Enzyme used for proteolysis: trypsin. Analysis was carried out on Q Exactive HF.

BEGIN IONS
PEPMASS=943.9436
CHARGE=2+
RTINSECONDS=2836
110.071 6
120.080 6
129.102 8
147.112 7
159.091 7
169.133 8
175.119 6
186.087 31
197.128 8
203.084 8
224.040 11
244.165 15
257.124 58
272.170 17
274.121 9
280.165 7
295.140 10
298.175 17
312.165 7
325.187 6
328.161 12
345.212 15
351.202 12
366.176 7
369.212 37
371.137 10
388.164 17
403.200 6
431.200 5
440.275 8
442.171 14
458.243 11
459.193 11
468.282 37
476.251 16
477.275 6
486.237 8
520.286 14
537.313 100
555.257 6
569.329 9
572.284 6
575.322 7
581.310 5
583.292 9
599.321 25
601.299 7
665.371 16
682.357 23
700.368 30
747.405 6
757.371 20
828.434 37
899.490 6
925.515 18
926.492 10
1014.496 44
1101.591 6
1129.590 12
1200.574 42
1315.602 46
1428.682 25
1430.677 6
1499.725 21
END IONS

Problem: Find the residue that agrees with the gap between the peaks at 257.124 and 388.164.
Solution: Gap of 131.040 observed, consistent with residue mass 131.040 for methionine (M).

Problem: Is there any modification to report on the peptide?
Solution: No modifications to list.

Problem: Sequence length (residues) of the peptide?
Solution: Length: 17 residues.

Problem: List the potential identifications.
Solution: ANAMALDWADYQPPAPR, 99%

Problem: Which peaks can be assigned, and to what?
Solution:
537.31,y5
257.12,b3
1315.60,y11
1014.50,y9
1200.57,y10
828.43,y7
186.09,b2
1428.68,y12
1499.73,y13
388.16,b4
272.17,y2
665.37,y6
442.17,b5-NH3
520.29,y5-NH3
371.14,b4-NH3
274.12,internal-AMA
203.08,internal-AM
159.09,immonium W
572.28,b6
175.12,y1
555.26,b6-NH3

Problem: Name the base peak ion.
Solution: For m/z 537.313, the assignment is y5: the last 5 residues (PPAPR), charge 1+.

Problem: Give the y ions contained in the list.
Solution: y1, y2, y5, y6, y7, y9, y10, y11, y12 and y13.